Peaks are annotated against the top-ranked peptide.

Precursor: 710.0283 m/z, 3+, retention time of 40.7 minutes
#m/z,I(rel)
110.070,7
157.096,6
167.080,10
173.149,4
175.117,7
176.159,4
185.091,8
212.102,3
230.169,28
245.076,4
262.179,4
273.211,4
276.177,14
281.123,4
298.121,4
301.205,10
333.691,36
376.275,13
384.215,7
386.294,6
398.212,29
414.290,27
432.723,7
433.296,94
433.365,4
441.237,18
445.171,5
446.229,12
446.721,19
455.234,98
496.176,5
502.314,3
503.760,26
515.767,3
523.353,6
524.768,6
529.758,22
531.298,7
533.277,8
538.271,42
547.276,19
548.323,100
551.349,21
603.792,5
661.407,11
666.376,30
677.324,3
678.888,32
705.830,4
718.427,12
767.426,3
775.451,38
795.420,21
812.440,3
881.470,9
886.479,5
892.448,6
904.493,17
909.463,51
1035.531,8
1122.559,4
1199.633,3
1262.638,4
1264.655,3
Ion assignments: 376.275 is y1, 433.296 is y2, 548.323 is y3, 661.407 is y4, 718.427 is y5, 775.451 is y6, 904.493 is y7, 1035.531 is y8, 1122.559 is y9, 301.205 is b1, 414.290 is b2, 551.349 is b3, 276.177 is b3++, 666.376 is b4, 333.691 is b4++, 795.420 is b5, 398.212 is b5++, 909.463 is b6, 455.234 is b6++, 503.760 is b7++, 547.276 is b8++, 677.324 is b10++, 705.830 is b11++, 531.298 is y3-NH3, 886.479 is y7-H2O, 446.229 is b6-H2O++, 446.721 is b6-NH3++, 538.271 is b8-H2O++, 603.792 is b9-H2O++, 273.211 is a1, 386.294 is a2, 523.353 is a3, 767.426 is a5, 881.470 is a6, 157.096 is int PS-CO, 167.080 is int PS-H2O, 185.091 is int PS, 212.102 is int NP, 245.076 is int DE, 445.171 is int PSME, 496.176 is int HDEN, 110.070 is immonium H, 230.169 is cleaved tag
ID: (+229.16)-AIHDENPSMEGGIN(+0.98)GK(+229.16) (firm)
Modified residues: a TMT 6/10/11-plex tag on the N-terminus, deamidation on N14 and a TMT 6/10/11-plex tag on K16
Elemental formula: C84[13C]8H148N22[15N]2O31S
Calculated monoisotopic mass: 2127.0672 Da
Mass error: -1.9 ppm
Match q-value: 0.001
Protein match: DNA (cytosine-5)-methyltransferase 1 (Dnmt1, P13864)
Location: 447-462
Observed mass: 2127.063 Da
Residues the ladder does not order: none

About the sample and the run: Organisms in this study: Homo sapiens and Mus musculus. The sample: method: TMT isobaric labelling, high pH reversed-phase fractionation, nanoLC-MS/MS DDA; fraction: fraction 7. Protease for the digest: trypsin. The experiment used HCD for fragmentation.